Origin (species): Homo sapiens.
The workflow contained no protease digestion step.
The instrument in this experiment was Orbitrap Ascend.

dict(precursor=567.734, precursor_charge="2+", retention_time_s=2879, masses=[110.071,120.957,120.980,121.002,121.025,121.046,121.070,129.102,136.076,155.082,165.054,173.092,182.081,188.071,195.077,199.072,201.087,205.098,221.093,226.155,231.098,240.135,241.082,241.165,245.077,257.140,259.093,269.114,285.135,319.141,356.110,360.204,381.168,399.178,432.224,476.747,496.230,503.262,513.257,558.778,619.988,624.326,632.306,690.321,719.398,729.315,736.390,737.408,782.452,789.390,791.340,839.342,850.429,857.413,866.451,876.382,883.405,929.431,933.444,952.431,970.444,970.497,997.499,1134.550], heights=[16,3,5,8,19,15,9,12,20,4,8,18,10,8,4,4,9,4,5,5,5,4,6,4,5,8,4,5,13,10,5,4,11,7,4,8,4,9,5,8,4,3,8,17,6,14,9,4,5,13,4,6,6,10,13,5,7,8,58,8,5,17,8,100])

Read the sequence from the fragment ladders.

The precursor m/z of 567.734 at charge 2+ translates to a neutral mass of 1133.453 Da.

y ladder (C-terminus first), start = water + proton (19.018):
y1 182.081: +163.063 = Y
y2 319.141: +137.060 = H
y3 432.224: +113.083 = L/I
y4 503.262: +71.038 = A
y5 632.306: +129.044 = E
y7 876.382: +244.076 = a gap, perhaps D + E, or M(+15.99) + P
Subtract the last y ion from the whole peptide (MH+): 258.08 = maybe E + E

That gives <gap 258.08><gap 244.076>EALHY; these steps do not settle the rest. Read L as L or I.

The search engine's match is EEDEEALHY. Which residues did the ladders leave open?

The gap of 258.08 is EE, calculated 258.085.
The gap of 244.076 is DE, calculated 244.070.
Peptide mass: 1133.451 Da (calculated).

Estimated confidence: 99%
Fragment matches:
| m/z | ion |
|---|---|
| 136.076 | imm Y |
| 110.071 | imm H |
| 182.081 | y1 |
| 319.141 | y2 |
| 503.262 | y4 |
| 632.306 | y5 |
| 241.082 | b2-H2O |
| 356.110 | b3-H2O |
| 231.098 | a2 |
| 876.382 | y7 |
| 432.224 | y3 |
| 259.093 | b2 |
Likely also present: HFNPKIESY (2+), giving y2 269.114, b2 285.135, b3 399.178, b4 496.230, b5 624.326, y6 736.390, b6 737.408, y7 850.429, b7 866.451, y8 997.499